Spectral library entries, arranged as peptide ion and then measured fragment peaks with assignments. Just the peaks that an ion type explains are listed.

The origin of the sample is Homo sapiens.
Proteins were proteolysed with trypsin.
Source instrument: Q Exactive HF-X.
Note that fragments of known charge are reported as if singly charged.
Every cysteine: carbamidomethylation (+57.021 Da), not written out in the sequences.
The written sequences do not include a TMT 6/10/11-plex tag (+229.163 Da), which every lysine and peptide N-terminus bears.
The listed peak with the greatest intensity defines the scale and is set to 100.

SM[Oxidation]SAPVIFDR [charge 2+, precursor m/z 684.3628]
112.087 9 immonium R-NH3
120.081 18 immonium F
158.093 11 y1-NH3
175.119 100 y1
230.171 95 intact tag
273.120 11 y2-NH3
289.208 34 a1
290.147 4 y2
310.213 5 internal-PVI
317.203 15 b1
420.189 10 y3-NH3
487.272 10 b3-CH4SO
558.310 26 b4-CH4SO
622.308 10 b4
655.363 12 b5-CH4SO
746.422 10 y6
754.432 27 b6-CH4SO
817.459 11 y7
818.423 6 b6
867.517 10 b7-CH4SO
904.491 12 y8
987.529 9 y9-CH4SO
1129.613 10 b9-CH4SO
1367.720 7 parent
Certainty: very strong

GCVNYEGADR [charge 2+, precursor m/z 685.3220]
102.055 13 immonium E
112.087 11 immonium R-NH3
136.076 14 immonium Y
158.093 12 y1-NH3
175.120 70 y1
230.171 73 intact tag
244.094 3 internal-GAD
259.198 3 a1
273.120 11 y2-NH3
287.193 6 b1
290.147 2 y2
344.158 3 y3-NH3
401.179 4 y4-NH3
418.206 27 y4
419.229 9 a2
447.224 18 b2
518.297 9 a3
546.292 9 b3
632.341 4 a4
660.336 28 b4
710.315 4 y6
795.404 8 a5
823.400 9 b5
824.353 5 y7
924.442 4 a6
952.443 12 b6
1009.464 7 b7
1083.454 4 y9
1195.527 7 b9
1369.642 100 parent
Certainty: very strong

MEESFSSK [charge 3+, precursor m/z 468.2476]
102.055 8 immonium E
120.081 80 immonium F
230.171 100 intact tag
361.212 9 b1
376.277 32 y1
463.309 20 y2
490.253 17 b2
550.341 14 y3
619.297 19 b3
678.334 4 a4
688.319 11 b4-H2O
706.329 4 b4
Certainty: very strong

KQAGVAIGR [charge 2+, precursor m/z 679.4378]
112.087 2 immonium R-NH3
158.093 2 y1-NH3
175.120 7 y1
230.171 19 intact tag
232.141 2 y2
572.353 1 y6
587.430 2 b1
643.392 1 y7
715.488 1 b2
771.450 2 y8
786.527 1 b3
843.548 3 b4
914.623 4 a5
942.617 7 b5
1013.654 15 b6
1126.739 4 b7
1183.763 1 b8
1357.873 100 parent
Certainty: very strong

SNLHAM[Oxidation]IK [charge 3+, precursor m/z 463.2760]
110.071 64 immonium H
181.109 1 internal-HA-CO
209.104 2 internal-HA
230.171 100 intact tag
317.203 3 b1
376.276 33 y1
403.251 2 a2
431.246 27 b2
489.361 11 y2
516.336 20 a3
544.330 36 b3
572.398 13 y3-CH4SO
643.436 13 y4-CH4SO
653.394 13 a4
681.389 18 b4
724.432 1 a5
752.426 8 b5
835.464 3 b6-CH4SO
Certainty: very strong